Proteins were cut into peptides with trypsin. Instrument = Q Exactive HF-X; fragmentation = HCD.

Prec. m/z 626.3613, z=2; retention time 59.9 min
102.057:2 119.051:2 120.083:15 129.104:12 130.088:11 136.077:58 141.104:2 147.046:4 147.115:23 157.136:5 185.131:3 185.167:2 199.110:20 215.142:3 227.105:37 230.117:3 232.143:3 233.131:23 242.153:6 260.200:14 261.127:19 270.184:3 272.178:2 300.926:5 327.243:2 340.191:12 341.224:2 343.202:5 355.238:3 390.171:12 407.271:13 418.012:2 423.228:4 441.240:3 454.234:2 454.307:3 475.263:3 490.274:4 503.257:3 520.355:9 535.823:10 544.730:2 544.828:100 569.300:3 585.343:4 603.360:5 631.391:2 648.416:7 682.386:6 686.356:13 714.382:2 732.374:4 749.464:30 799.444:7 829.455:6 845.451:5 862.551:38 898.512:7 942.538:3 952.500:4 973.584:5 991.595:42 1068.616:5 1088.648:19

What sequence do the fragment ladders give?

Precursor m/z 626.3613 at 2+ works out to 1250.708 Da neutral mass.

y series, read from the C-terminus, starting from water plus a proton (19.018):
y1 147.115: +128.097 = K
y2 260.200: +113.085 = L/I
y3 407.271: +147.071 = F
y4 520.355: +113.084 = L/I
y5 648.416: +128.061 = Q
y6 749.464: +101.048 = T
y7 862.551: +113.087 = L/I
y8 991.595: +129.044 = E
y9 1088.648: +97.053 = P
What is left from the last y ion to MH+: 163.07 = Y

Take a proton (1.007) as the start and read the b series from the N-terminus:
b2 261.127: +260.120 = possibly L/I + M(+15.99), or P + Y (order not shown)
b3 390.171: +129.044 = E
b4 503.257: +113.086 = L/I
b? 845.451: +342.194 = possibly R + W (order not shown)
Last b -> MH+ - H2O (whole peptide): 388.25 = a stretch that the mass alone does not identify

The matched peptide is YPELTQLFLK, calculated mass 1250.691 Da. These steps cannot tell L from I.

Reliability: high
Peak assignments:
102.06,imm E
120.08,imm F
129.10,y1-H2O
130.09,y1-NH3
136.08,imm Y
147.12,y1
199.11,int. PE-CO
215.14,int. LT
227.11,int. PE
230.12,int. TQ
233.13,a2
260.20,y2
261.13,b2
340.19,int. PEL
343.20,int. LTQ
390.17,b3
407.27,y3
441.24,int. PELT
475.26,a4
490.27,int. TQLF
503.26,b4
520.36,y4
535.82,y9-H2O^2
544.83,y9^2
569.30,int. PELTQ
631.39,y5-NH3
648.42,y5
682.39,int. PELTQL
749.46,y6
845.45,b7
862.55,y7
973.58,y8-H2O
991.60,y8
1088.65,y9
Apparently also in the isolation window: AIGLVIPELDGR (2+, m/z 626.87): b2 185.13, y2 232.14, b3 242.15, b4 355.24, b5 454.31, y6 686.36, y7 799.44, y8 898.51, y10 1068.62